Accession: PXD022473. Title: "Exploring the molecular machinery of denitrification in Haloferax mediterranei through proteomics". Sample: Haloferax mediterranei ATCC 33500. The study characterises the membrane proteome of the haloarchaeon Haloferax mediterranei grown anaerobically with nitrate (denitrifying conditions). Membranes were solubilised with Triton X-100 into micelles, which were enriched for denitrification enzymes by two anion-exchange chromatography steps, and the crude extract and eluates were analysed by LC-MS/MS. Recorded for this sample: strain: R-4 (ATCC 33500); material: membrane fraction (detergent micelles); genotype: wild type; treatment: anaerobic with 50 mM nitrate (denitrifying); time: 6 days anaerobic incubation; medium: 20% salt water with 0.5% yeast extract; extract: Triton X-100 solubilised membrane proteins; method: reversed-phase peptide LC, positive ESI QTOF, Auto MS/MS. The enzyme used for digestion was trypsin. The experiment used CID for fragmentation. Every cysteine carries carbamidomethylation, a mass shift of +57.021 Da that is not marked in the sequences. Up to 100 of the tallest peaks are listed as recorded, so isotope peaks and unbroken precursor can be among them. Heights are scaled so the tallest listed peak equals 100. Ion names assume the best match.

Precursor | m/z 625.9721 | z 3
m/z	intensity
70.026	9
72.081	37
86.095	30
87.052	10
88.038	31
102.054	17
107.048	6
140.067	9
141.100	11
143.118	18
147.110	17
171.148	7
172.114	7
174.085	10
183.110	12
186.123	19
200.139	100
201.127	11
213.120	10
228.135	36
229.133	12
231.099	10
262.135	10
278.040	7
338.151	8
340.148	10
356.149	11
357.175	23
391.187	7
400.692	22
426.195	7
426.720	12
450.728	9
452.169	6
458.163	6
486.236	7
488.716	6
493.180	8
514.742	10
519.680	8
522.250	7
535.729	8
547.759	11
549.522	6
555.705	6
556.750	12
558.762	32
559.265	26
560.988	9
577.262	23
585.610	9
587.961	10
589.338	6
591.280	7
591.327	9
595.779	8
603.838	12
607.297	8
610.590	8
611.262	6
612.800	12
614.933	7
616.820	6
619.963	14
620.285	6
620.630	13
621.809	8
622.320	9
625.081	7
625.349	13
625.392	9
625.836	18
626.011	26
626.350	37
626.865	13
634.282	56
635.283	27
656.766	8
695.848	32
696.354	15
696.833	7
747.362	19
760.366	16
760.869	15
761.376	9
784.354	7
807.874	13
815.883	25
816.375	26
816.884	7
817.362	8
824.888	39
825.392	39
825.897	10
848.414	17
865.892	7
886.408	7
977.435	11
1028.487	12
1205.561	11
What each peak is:
y1 147.11
y2 262.14
y3 391.19
y4 577.26
y5 634.28
y6 747.36
y7 848.41
y10 1205.56
y12 2+ 695.85
y13 2+ 760.37
y14 2+ 824.89
b2 228.14
b3 357.18
b7 2+ 400.69
b9 1028.49
b9 2+ 514.74
b11 2+ 621.81
b14 2+ 807.87
y14-H2O 2+ 815.88
b3-NH3 340.15
b10-NH3 2+ 556.75
b11-H2O 2+ 612.80
a2 200.14
precursor-H2O 3+ 619.96
precursor-NH3 3+ 620.29
GK internal 186.12
ET internal 231.10
LGWE internal 486.24
imm(V) 72.08
imm(L/I) 86.10
imm(D) 88.04
imm(E) 102.05
y5 isotope 635.28
y12 2+ isotope 696.35
y13 2+ isotope 760.87
y13 2+ 2nd isotope 761.38
y14 2+ isotope 825.39
y14 2+ 2nd isotope 825.90
Interpretation: NLEEGKEVETLGWEDK [0.99]
Modified residues: none; Precursor error: +2.5 ppm; Explained intensity: 56%; Bonds covered: 12 of 15; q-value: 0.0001; Source protein: Inorganic pyrophosphatase (ppa, I3R2F0); Position in protein: 143-158; Taxon: Haloferax mediterranei